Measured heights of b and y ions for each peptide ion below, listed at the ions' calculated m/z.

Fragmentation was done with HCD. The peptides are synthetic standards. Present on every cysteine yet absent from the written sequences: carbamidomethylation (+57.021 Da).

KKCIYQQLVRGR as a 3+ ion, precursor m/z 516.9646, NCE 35
129.102 <749> = b2++
175.119 <307> = y1+
232.140 <41> = y2+
257.197 <36> = b2+
417.228 <19> = b3+
428.759 <38> = y7++
510.291 <140> = y8++
566.833 <185> = y9++
646.848 <999> = y10++
710.896 <509> = y11++

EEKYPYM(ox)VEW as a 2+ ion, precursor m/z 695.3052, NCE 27
205.097 <999> = y1+
259.092 <137> = b2+
334.140 <246> = y2+
387.187 <103> = b3+
433.208 <118> = y3+
479.205 <242> = b7++
528.739 <118> = b8++
550.251 <362> = b4+
580.244 <65> = y4+
593.260 <59> = b9++
647.304 <42> = b5+
743.307 <40> = y5+
810.367 <102> = b6+
840.360 <315> = y6+
957.402 <273> = b7+
1003.423 <178> = y7+
1056.471 <285> = b8+
1131.518 <204> = y8+
1185.513 <457> = b9+
1260.561 <26> = y9+

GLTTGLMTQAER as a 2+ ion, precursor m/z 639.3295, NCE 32
171.113 <223> = b2+
175.119 <105> = y1+
272.160 <165> = b3+
304.162 <48> = y2+
368.176 <14> = y6++
373.208 <44> = b4+
375.199 <111> = y3+
430.230 <26> = b5+
503.257 <144> = y4+
503.753 <19> = y9++
543.314 <21> = b6+
554.277 <11> = y10++
604.305 <562> = y5+
674.354 <10> = b7+
735.345 <857> = y6+
848.429 <340> = y7+
905.451 <999> = y8+
1006.499 <527> = y9+
1107.546 <231> = y10+

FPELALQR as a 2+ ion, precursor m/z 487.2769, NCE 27
175.119 <19> = y1+
245.128 <80> = b2+
303.178 <27> = y2+
365.216 <4> = y6++
374.171 <61> = b3+
413.743 <999> = y7++
416.262 <67> = y3+
558.292 <12> = b5+
600.383 <206> = y5+
671.376 <3> = b6+
729.425 <304> = y6+
826.478 <129> = y7+

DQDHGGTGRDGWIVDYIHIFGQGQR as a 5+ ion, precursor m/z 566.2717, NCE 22
175.119 <8> = y1+
180.603 <7> = y3++
244.093 <66> = b2+
244.632 <9> = y4++
248.593 <11> = b4++
360.199 <67> = y3+
403.219 <14> = y7++
428.178 <58> = b12+++
445.226 <14> = y11+++
465.873 <37> = b13+++
471.749 <58> = y8++
478.249 <193> = y12+++
488.258 <17> = y4+
498.896 <63> = b14+++
515.944 <18> = y13+++
528.291 <84> = y9++
537.238 <22> = b15+++
545.279 <69> = y5+
548.724 <14> = b11++
609.823 <220> = y10++
641.763 <737> = b12++
667.336 <999> = y11++
692.347 <107> = y6+
698.305 <723> = b13++
706.361 <35> = y18+++
712.668 <16> = b19+++
716.870 <590> = y12++
747.840 <19> = b14++
773.412 <30> = y13++
778.058 <26> = y21+++
780.698 <27> = b21+++
805.432 <31> = y7+
942.490 <16> = y8+

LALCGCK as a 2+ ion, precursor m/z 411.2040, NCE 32
147.113 <147> = y1+
185.128 <490> = b2+
262.601 <17> = y4++
298.213 <17> = b3+
307.143 <204> = y2+
319.143 <72> = y5++
364.165 <510> = y3+
524.196 <952> = y4+
637.280 <999> = y5+
708.317 <862> = y6+

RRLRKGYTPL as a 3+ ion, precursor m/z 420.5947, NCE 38
132.102 <13> = y1+
157.108 <62> = b2++
229.155 <999> = y2+
291.701 <48> = b4++
330.202 <110> = y3+
355.748 <23> = b5++
384.259 <123> = b6++
465.791 <160> = b7++
516.315 <45> = b8++

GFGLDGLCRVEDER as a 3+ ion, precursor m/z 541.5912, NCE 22
175.119 <7> = y1+
205.097 <215> = b2+
262.119 <124> = b3+
304.162 <116> = y2+
375.203 <43> = b4+
402.204 <12> = y6++
419.188 <5> = y3+
482.219 <31> = y7++
488.737 <4> = b9++
490.230 <22> = b5+
538.271 <6> = b10++
538.761 <21> = y8++
547.251 <2> = b6+
548.231 <8> = y4+
567.272 <183> = y9++
602.793 <3> = b11++
624.786 <463> = y10++
647.299 <3> = y5+
660.306 <16> = b12++
681.328 <106> = y11++
709.838 <999> = y12++
783.372 <1> = y13++

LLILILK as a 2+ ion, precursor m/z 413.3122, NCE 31
147.113 <244> = y1+
227.175 <999> = b2+
260.197 <510> = y2+
340.259 <578> = b3+
373.281 <264> = y3+
453.344 <117> = b4+
486.365 <301> = y4+
599.449 <695> = y5+
712.533 <252> = y6+

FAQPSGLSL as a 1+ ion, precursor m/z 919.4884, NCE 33
132.102 <5> = y1+
219.113 <125> = b2+
219.134 <143> = y2+
332.218 <16> = y3+
347.171 <183> = b3+
389.239 <24> = y4+
444.224 <14> = b4+
476.271 <43> = y5+
531.256 <16> = b5+
573.324 <999> = y6+
588.278 <49> = b6+
701.362 <103> = b7+
788.394 <17> = b8+

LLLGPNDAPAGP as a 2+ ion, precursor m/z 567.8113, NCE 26
116.071 <739> = y1+
173.092 <999> = y2+
227.175 <221> = b2+
244.129 <65> = y3+
340.259 <33> = b3+
341.182 <630> = y4+
412.219 <142> = y5+
608.377 <57> = b6+
723.404 <107> = b7+
738.342 <38> = y8+
794.441 <426> = b8+
795.363 <175> = y9+
908.447 <34> = y10+
962.531 <360> = b10+
1019.552 <282> = b11+

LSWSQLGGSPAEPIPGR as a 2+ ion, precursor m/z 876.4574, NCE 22
175.119 <28> = y1+
201.123 <8> = b2+
232.140 <30> = y2+
329.193 <999> = y3+
387.203 <29> = b3+
442.277 <27> = y4+
474.235 <48> = b4+
539.330 <584> = y5+
575.814 <6> = y12++
602.293 <145> = b5+
639.844 <32> = y13++
668.373 <113> = y6+
683.360 <52> = y14++
715.377 <239> = b6+
739.410 <19> = y7+
772.399 <70> = b7+
776.399 <195> = y15++
819.915 <31> = y16++
829.420 <47> = b8+
836.462 <667> = y8+
916.452 <235> = b9+
923.495 <131> = y9+
980.516 <221> = y10+
1013.505 <12> = b10+
1037.537 <755> = y11+
1084.542 <52> = b11+
1150.621 <271> = y12+
1213.585 <211> = b12+
1278.680 <73> = y13+
1310.638 <12> = b13+
1365.712 <82> = y14+
1423.722 <310> = b14+
1520.774 <8> = b15+
1551.791 <4> = y15+
1577.796 <9> = b16+

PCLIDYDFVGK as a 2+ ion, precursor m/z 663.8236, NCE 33
147.113 <422> = y1+
204.134 <530> = y2+
258.091 <999> = b2+
303.203 <226> = y3+
371.175 <548> = b3+
450.271 <260> = y4+
484.259 <203> = b4+
565.298 <148> = y5+
599.286 <167> = b5+
728.361 <281> = y6+
843.388 <389> = y7+
877.376 <190> = b7+
956.472 <407> = y8+
1069.556 <289> = y9+
1229.587 <234> = y10+